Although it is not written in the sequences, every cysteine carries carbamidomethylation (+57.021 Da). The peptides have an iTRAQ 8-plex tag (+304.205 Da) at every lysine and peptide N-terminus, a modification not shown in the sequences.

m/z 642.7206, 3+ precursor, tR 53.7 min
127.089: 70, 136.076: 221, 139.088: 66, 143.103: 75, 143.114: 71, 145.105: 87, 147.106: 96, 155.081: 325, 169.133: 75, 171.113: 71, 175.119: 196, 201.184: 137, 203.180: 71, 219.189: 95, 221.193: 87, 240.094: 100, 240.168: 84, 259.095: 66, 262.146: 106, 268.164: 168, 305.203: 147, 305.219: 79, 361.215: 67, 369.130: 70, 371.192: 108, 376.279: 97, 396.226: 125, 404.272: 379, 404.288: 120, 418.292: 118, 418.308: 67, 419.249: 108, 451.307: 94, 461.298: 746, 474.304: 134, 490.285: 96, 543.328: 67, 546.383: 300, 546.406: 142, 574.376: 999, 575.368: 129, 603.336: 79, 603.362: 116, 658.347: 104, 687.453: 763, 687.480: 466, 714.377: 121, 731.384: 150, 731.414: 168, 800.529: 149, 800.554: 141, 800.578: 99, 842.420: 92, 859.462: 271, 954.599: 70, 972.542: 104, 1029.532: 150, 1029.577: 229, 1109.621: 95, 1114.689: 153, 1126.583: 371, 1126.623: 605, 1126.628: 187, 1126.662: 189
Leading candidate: VGLLLPGLQQELVSR, probability 0.99
Modified residues: only the fixed ones; Elemental formula: C80[13C]7H152N23[15N]O24; Calculated monoisotopic mass: 1925.1617 Da; Precursor neutral mass: 1925.140 Da; Order not fixed by the main ion series: none
Assigned peaks: y1 (175.119); y2 (262.146); y3 (361.215); y4 (474.304); y5 (603.336); y6 (731.414); y7 (859.462); y8 (972.542); y9 (1029.577); y10 (1126.623); b1 (404.288); b2 (461.298); b3 (574.376); b4 (687.480); b5 (800.554); y6-NH3 (714.377); a1 (376.279); a3 (546.383); int. PG (155.081); int. GL (171.113); int. LPG (268.164); int. QEL (371.192); int. PGLQ (396.226)

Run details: Taxon: Arachis hypogaea. Digested with trypsin. Acquired on TripleTOF 5600.